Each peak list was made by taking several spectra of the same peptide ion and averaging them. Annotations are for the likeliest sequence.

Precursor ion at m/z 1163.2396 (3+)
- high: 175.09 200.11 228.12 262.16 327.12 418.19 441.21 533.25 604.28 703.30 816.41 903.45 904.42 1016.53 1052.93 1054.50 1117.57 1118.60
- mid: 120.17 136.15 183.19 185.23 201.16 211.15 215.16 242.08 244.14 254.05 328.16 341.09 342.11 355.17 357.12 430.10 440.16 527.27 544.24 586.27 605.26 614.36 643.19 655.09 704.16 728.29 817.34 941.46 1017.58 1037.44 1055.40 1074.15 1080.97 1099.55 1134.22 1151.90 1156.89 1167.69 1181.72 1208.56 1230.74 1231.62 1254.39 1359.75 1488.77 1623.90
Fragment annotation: 604.28 (y6+); 418.19 (y4+); 1117.57 (y11+); 903.45 (y9+); 703.30 (y7+); 200.11 (a2+); 228.12 (b2+); 1016.53 (y10+); 904.42 (y9+ isotope); 327.12 (b3+); 816.41 (y8+); 1052.93 (y19++); 262.16 (y2+); 533.25 (y5+); 175.09 (y1+); 1118.60 (y11+ isotope); 1054.50 (b11+); 441.21 (b4+); 1230.74 (y12+); 941.46 (b10+); 1359.75 (y13+); 704.16 (y7+ isotope); 1017.58 (y10+ isotope); 1080.97 (y20++); 605.26 (y6+ isotope); 1231.62 (y12+ isotope); 1037.44 (b11-NH3+); 1167.69 (b12+); 1099.55 (y11-H2O+); 1488.77 (y14+); 586.27 (y6-H2O+); 1208.56 (y22-H2O++); 817.34 (y8+ isotope); 211.15 (b2-NH3+); 1055.40 (b11+ isotope); 244.14 (y2-H2O+)
Match: NIVNPSSTGAILC(cam)GPNEM(ox)QEELTLSLVADGVSR, confident
Calculated mass: 3486.6970 Da; Backbone bonds with an ion: 21 of 32; Residues whose order the peaks leave open: N1-I2, P5-A10, P15-Q19, G30-V31

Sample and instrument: Sampled organism(s): Zea mays. For these spectra the fragmentation method was HCD. Low-resolution MS/MS; allow 0.5 m/z on fragment masses.